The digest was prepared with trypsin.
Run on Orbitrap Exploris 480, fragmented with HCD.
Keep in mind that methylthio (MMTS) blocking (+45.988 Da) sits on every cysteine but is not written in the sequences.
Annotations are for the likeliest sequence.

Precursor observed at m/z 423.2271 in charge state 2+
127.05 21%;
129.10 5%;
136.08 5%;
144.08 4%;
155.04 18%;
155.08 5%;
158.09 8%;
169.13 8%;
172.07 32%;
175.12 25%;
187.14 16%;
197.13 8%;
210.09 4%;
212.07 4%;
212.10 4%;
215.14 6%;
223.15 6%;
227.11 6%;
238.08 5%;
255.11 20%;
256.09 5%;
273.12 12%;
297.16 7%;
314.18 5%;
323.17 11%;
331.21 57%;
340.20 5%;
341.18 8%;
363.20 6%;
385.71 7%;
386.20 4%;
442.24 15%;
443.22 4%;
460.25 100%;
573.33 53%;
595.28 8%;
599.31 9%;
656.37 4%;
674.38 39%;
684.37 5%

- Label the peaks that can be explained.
  y1 (175.12), y3 (331.21), y4 (460.25), y5 (573.33), y6 (674.38), b2 (172.07), b3 (273.12), b4 (386.20), y1-NH3 (158.09), y3-NH3 (314.18), y4-H2O (442.24), y4-NH3 (443.22), y6-H2O (656.37), y7-H2O²⁺ (385.71), b2-NH3 (155.04), b3-H2O (255.11), b3-NH3 (256.09), a2 (144.08), internal TL-CO (187.14), internal TL-H2O (197.13), internal TL (215.14)

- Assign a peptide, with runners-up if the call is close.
  GNTLEGVR
Est. probability: 0.99
Could also be: none close